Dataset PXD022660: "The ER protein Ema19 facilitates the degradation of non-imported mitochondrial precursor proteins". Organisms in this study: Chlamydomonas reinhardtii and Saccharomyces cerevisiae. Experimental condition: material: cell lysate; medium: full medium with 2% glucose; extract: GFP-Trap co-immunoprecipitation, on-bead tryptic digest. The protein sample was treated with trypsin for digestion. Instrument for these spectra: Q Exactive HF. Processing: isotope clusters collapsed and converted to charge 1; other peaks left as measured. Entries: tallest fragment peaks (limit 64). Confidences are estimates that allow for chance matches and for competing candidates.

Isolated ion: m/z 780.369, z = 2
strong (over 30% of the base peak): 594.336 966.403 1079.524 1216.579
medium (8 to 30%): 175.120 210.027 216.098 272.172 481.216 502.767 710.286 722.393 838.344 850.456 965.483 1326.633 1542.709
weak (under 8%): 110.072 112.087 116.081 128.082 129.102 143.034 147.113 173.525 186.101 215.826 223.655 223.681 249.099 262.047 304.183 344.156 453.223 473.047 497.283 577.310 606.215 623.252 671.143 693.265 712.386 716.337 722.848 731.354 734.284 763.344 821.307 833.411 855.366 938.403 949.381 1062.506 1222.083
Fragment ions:
110.072,Imm-H
112.087,Imm-R-17
175.120,y1
216.098,b2
272.172,y2
344.156,b3
453.223,a4
481.216,b4
497.283,y4
577.310,y5-17
594.336,y5
693.265,b6-17
710.286,b6
722.393,y6
838.344,b7
850.456,y7
938.403,a8
949.381,b8-17
965.483,y8
966.403,b8
1062.506,y9-17
1079.524,y9
1216.579,y10
1326.633,y11-18
Leading candidate: SQQHNDQQPPQPR
Estimated confidence: 99%
PTMs: none | Formula: C63H98N24O23 | Calculated monoisotopic mass: 1558.7237 Da | Backbone bonds with an ion: 10 of 12 | Taxon: Saccharomyces cerevisiae